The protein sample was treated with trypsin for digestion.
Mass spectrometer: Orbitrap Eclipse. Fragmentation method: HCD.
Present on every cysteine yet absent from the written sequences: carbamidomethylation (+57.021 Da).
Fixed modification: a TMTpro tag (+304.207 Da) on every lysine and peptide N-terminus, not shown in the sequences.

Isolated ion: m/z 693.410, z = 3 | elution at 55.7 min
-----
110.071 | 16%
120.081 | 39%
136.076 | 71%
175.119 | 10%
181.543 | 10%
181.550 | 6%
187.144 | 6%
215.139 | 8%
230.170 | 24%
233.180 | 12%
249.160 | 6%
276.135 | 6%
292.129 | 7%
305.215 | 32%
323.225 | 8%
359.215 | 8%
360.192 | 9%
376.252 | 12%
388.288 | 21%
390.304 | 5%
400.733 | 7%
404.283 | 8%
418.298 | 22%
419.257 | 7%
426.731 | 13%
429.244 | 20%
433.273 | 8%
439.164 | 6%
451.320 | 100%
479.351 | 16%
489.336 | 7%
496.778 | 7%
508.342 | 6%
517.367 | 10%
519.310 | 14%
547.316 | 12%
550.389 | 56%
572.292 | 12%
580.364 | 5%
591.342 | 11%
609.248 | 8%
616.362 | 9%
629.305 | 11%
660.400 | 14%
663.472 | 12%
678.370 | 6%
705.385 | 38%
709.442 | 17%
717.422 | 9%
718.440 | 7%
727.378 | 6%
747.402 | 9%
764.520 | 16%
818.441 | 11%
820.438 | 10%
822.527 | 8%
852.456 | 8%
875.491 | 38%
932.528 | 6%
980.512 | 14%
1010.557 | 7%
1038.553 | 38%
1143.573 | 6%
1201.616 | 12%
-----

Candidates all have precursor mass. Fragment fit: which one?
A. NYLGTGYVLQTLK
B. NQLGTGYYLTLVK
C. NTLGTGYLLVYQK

B, namely NQLGTGYYLTLVK.

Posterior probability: 99%
Ion assignments:
* 136.076 = Imm-Y
* 305.215 = intact tag
* 419.257 = b1+
* 451.320 = y1+
* 547.316 = b2+
* 550.389 = y2+
* 660.400 = b3+
* 663.472 = y3+
* 717.422 = b4+
* 764.520 = y4+
* 875.491 = b6+
* 1010.557 = a7+
* 1038.553 = b7+
* 1201.616 = b8+